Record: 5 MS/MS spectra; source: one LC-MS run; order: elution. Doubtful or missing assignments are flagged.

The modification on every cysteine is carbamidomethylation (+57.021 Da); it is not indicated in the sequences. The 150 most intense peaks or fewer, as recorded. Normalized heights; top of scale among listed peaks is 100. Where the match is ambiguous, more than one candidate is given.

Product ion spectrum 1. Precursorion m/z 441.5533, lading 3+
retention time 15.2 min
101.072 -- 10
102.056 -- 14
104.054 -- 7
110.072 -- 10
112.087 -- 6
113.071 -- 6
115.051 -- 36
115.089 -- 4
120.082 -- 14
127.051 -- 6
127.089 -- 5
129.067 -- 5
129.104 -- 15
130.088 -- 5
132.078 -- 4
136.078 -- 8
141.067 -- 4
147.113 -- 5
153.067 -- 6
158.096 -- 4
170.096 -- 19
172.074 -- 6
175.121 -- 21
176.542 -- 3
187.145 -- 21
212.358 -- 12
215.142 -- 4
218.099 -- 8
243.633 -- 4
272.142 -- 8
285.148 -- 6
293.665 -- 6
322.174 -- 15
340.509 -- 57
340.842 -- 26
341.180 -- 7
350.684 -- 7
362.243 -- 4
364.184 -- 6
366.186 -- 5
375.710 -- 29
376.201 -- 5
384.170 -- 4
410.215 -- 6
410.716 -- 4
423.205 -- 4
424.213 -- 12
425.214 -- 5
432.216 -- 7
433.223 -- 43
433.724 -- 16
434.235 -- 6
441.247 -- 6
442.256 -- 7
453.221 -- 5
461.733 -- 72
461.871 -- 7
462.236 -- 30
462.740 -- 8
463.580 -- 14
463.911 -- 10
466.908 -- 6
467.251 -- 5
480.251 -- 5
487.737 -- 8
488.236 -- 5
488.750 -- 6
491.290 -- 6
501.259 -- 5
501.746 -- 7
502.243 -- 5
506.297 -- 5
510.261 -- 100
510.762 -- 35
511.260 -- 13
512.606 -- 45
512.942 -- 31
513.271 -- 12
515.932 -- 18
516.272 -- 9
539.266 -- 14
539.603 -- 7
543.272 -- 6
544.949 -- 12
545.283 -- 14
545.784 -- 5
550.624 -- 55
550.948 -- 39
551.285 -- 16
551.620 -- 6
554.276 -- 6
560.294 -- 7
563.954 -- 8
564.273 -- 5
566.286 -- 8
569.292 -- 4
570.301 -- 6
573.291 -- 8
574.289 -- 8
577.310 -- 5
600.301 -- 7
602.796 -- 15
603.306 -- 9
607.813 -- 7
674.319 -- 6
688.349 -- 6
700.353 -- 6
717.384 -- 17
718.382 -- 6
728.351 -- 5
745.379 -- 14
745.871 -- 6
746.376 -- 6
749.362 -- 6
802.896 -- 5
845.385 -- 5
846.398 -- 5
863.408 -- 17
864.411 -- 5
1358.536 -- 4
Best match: TNPFYPEVELN
Estimated probability: 35%
Close rivals: other (65%)
Neutral mass: 1321.638 Da
Peak assignments:
ion	m/z
E immonium	102.056
y1-18	115.051
F immonium	120.082
Y immonium	136.078
y5	603.306
y6	700.353
y7	863.408
y7 M+1	864.411

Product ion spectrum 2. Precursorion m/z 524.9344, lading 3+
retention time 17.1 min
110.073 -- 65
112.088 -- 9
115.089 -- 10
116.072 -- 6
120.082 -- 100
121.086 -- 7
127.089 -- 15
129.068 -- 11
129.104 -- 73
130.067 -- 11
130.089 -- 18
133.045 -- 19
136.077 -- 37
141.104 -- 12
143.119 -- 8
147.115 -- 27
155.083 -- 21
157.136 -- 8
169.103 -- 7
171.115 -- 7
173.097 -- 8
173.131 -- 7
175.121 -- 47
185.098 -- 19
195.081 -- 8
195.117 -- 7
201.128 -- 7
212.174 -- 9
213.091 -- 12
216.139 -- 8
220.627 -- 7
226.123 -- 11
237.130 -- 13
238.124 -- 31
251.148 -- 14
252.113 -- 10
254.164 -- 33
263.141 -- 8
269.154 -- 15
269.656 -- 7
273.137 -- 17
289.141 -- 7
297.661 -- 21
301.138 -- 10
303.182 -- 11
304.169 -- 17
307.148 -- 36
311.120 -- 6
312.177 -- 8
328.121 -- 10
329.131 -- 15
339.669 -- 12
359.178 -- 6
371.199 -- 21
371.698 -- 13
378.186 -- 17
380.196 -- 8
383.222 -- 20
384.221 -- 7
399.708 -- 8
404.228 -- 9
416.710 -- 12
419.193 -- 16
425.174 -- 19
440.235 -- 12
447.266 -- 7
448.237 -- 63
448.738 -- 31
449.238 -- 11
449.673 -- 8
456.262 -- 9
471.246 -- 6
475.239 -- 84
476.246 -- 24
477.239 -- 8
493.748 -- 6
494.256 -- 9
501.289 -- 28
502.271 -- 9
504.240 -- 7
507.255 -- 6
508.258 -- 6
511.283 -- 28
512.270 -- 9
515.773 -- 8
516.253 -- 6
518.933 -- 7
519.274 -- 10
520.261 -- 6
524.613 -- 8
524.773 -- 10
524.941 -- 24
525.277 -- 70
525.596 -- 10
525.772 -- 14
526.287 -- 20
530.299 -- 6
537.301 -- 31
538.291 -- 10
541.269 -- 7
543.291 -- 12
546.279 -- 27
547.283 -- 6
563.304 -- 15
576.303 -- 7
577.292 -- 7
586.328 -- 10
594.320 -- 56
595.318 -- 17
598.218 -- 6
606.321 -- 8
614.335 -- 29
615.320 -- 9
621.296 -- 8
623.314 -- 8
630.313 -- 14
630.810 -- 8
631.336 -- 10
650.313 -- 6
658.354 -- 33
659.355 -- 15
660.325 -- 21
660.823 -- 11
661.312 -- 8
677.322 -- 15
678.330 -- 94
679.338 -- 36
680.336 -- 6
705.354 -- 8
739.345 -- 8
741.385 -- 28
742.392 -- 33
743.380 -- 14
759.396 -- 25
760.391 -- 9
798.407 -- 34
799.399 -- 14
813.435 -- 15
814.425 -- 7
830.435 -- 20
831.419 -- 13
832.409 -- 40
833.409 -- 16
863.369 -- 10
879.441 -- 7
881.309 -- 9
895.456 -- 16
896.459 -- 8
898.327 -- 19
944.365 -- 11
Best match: PRPPDDPGFGPHQR
Estimated probability: 99%
Close rivals: none
Elemental formula: C69H101N23O20
Matched intensity: 40%
Backbone bonds with an ion: 10 of 13
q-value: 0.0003
Neutral mass: 1571.781 Da
Order not shown by the fragments: P1-R2, P3-D5
Peak assignments:
ion	m/z
H immonium	110.073
R-17 immonium	112.088
F immonium	120.082
F immonium M+1	121.086
y1	175.121
y3^2	220.627
b2	254.164
y4^2	269.154
y4^2 M+1	269.656
y5^2	297.661
y2	303.182
int PDD	328.121
b6^2	339.669
int PGFG	359.178
y6^2	371.199
y6^2 M+1	371.698
y7^2	399.708
b8^2	416.710
int PPDD	425.174
y3	440.235
y8^2	448.237
y8^2 M+1	448.738
y8^2 M+2	449.238
precursor-18^3	518.933
y4-17	520.261
y4	537.301
b5-17	546.279
b5-17 M+1	547.283
b5	563.304
y5-17	577.292
y5	594.320
y5 M+1	595.318
y12^2	660.325
y12^2 M+1	660.823
b6-17	661.312
b6	678.330
b6 M+1	679.338
b6 M+2	680.336
y6	741.385
y7	798.407
b8	832.409
b8 M+1	833.409
y8	895.456
y8 M+1	896.459

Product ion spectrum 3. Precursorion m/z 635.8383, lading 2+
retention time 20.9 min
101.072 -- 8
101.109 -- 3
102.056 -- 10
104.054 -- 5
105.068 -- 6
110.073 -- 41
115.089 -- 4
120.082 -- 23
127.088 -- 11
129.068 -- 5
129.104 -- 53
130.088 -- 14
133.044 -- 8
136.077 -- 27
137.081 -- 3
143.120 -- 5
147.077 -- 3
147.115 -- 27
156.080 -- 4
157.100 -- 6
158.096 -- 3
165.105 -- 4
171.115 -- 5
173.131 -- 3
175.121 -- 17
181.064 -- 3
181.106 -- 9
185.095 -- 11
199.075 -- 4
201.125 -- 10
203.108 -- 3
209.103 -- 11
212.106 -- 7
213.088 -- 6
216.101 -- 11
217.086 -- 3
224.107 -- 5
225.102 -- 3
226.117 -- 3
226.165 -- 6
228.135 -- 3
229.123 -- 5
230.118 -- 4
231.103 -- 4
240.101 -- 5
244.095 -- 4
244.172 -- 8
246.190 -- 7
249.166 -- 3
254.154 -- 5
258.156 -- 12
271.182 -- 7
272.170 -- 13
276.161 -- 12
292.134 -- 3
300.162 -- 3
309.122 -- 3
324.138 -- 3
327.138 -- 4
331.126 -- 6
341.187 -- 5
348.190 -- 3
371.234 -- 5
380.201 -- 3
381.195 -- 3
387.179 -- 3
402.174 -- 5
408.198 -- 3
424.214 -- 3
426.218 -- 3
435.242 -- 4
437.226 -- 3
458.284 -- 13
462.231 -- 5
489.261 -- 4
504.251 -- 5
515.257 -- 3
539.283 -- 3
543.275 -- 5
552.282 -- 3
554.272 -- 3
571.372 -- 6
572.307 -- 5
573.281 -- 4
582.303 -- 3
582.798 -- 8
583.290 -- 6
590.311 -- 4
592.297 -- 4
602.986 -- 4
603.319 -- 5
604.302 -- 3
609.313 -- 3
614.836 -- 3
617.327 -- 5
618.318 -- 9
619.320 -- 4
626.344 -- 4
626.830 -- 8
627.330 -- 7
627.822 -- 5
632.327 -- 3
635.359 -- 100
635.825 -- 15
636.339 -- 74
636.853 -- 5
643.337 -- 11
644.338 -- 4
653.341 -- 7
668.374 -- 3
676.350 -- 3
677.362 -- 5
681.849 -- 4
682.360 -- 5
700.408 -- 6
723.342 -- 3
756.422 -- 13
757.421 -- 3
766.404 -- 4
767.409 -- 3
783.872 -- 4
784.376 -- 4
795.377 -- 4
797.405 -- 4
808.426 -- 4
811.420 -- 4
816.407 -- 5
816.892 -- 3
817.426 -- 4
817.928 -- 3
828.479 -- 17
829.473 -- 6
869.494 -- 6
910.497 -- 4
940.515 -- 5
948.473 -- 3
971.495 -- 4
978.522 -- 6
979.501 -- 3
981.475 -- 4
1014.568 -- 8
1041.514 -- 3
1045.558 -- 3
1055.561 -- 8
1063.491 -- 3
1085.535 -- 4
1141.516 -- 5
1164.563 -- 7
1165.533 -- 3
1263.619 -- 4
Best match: SQDALIAHYPR
Estimated probability: 99%
Close rivals: none
Elemental formula: C56H87N17O17
Matched intensity: 19%
Backbone bonds with an ion: 9 of 10
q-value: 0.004
Neutral mass: 1269.662 Da
Order not shown by the fragments: S1-Q2
Peak assignments:
ion	m/z
Q immonium	101.072
H immonium	110.073
Y immonium	136.077
Y immonium M+1	137.081
y1-17	158.096
y1	175.121
b2-17	199.075
b2	216.101
y2	272.170
b3	331.126
y3	435.242
b5	515.257
y4	572.307
precursor-18^2	626.830
precursor-18^2 M+1	627.330
y5	643.337
y5 M+1	644.338
b7-17	682.360
y6	756.422
y6 M+1	757.421
y7	869.494
b9-18	981.475
y9	1055.561

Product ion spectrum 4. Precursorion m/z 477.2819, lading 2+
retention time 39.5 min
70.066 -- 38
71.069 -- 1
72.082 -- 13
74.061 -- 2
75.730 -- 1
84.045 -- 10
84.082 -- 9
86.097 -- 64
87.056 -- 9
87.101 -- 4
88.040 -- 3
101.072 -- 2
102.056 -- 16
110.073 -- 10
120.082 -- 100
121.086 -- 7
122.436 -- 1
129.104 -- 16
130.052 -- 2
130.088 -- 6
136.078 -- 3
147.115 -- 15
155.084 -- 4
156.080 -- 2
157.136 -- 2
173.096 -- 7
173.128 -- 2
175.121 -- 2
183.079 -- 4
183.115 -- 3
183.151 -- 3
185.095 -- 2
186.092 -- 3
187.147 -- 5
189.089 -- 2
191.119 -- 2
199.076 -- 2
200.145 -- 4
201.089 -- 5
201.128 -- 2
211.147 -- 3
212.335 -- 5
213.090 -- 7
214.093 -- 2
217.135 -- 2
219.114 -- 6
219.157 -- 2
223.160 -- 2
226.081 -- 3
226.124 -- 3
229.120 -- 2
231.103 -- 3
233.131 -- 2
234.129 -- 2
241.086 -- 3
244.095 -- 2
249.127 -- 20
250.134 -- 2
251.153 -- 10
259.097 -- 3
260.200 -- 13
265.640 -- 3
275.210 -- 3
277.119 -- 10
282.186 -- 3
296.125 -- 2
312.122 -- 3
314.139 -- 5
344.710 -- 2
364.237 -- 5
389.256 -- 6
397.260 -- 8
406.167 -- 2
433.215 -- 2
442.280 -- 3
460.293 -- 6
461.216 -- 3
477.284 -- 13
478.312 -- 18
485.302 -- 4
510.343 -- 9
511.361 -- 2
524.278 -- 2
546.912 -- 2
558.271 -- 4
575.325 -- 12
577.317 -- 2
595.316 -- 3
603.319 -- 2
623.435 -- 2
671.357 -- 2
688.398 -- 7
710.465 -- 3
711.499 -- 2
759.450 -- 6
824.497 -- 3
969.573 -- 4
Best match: ENSLLHLK
Estimated probability: 95%
Close rivals: none
Elemental formula: C42H72N12O13
Matched intensity: 32%
Backbone bonds with an ion: 7 of 7
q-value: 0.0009
Neutral mass: 952.549 Da
Order not shown by the fragments: none
Peak assignments:
ion	m/z
E-18 immonium	84.045
K-17 immonium	84.082
L/I immonium	86.097
N immonium	87.056
L/I immonium M+1	87.101
a1	102.056
H immonium	110.073
y1-18	129.104
y1-17	130.088
y1	147.115
b2-18	226.081
b2	244.095
y2	260.200
int LLH	364.237
y3	397.260
y4	510.343
y5	623.435
y6	710.465
y7	824.497

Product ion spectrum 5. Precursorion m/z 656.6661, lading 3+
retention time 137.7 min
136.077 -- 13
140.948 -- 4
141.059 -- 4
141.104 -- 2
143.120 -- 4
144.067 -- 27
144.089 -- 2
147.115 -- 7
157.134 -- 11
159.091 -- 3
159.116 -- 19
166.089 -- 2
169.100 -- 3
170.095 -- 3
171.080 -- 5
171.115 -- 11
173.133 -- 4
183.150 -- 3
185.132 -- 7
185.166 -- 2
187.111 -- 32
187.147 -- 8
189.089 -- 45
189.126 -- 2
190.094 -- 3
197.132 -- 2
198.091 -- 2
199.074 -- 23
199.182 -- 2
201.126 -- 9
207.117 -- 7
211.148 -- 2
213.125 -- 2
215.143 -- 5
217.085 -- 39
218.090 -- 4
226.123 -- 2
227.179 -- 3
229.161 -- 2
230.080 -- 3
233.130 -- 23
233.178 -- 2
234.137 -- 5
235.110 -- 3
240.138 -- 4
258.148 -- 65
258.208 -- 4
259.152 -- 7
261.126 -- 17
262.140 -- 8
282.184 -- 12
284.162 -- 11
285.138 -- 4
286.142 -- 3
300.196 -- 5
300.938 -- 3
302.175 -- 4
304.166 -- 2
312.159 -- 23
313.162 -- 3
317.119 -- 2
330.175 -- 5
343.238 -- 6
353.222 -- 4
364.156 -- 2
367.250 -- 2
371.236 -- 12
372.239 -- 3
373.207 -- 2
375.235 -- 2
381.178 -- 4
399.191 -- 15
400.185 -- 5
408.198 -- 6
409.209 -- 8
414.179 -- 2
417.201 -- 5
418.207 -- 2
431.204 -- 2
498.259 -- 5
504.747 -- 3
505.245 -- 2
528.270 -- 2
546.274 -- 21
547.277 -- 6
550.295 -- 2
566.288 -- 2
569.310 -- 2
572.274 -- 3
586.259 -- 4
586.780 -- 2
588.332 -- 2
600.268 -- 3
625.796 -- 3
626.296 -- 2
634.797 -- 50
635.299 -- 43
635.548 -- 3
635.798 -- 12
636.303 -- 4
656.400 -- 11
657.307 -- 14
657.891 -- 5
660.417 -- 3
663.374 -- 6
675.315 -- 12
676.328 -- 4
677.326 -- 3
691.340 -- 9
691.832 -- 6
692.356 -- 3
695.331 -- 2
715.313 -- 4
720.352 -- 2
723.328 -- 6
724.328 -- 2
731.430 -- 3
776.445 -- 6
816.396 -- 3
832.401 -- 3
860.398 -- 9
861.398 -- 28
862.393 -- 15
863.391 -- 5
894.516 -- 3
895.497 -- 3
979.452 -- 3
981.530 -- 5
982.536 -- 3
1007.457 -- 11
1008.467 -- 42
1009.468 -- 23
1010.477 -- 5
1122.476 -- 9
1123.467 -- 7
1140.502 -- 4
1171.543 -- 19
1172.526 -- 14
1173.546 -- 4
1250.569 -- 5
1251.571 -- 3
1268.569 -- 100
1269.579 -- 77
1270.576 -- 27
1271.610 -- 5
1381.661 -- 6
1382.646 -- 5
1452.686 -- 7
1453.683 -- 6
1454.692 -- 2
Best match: DTLSVALPYFWEHFDK
Estimated probability: 99%
Close rivals: none
Elemental formula: C95H130N20O26
Matched intensity: 73%
Backbone bonds with an ion: 14 of 15
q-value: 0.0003
Neutral mass: 1966.976 Da
Order not shown by the fragments: D1-T2
Peak assignments:
ion	m/z
Y immonium	136.077
int VA-28	143.120
y1	147.115
int AL-28	157.134
W immonium	159.091
int SV-28	159.116
int SV-18	169.100
int VA	171.115
int LP-28	183.150
int AL	185.132
int SV	187.111
int TL-28	187.147
a2	189.089
a2 M+1	190.094
int TL-18	197.132
b2-18	199.074
int LS	201.126
int LP	211.148
int TL	215.143
b2	217.085
b2 M+1	218.090
int PY-28	233.130
int SVA-18	240.138
int SVA	258.148
int SVA M+1	259.152
int PY	261.126
y2	262.140
int ALP	282.184
int HF	285.138
int LSV	300.196
a3	302.175
b3-18	312.159
b3-18 M+1	313.162
b3	330.175
b4-18	399.191
int PYF	408.198
y3	409.209
int EHF	414.179
b4	417.201
b4 M+1	418.207
y6^2	431.204
b5-18	498.259
y4-18	528.270
y4	546.274
y4 M+1	547.277
y8^2	586.259
y9-18^2	625.796
y9-18^2 M+1	626.296
y9^2	634.797
y9^2 M+1	635.299
y9^2 M+2	635.798
y9^2 M+3	636.303
y5	675.315
y10^2	691.340
y6	861.398
y7	1008.467
y7 M+1	1009.468
y7 M+2	1010.477
y8	1171.543
y9-18	1250.569
y9-18 M+1	1251.571
y9	1268.569
y9 M+1	1269.579
y9 M+2	1270.576
y10	1381.661
y11	1452.686
y11 M+1	1453.683
y11 M+2	1454.692

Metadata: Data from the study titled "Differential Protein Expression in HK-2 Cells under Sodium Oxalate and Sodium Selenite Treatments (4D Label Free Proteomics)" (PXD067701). The material is from Homo sapiens. Recorded for this sample: strain: HK-2; material: cells; treatment: sodium oxalate. The digest was prepared with trypsin. Instrument: Q Exactive; fragmentation: HCD.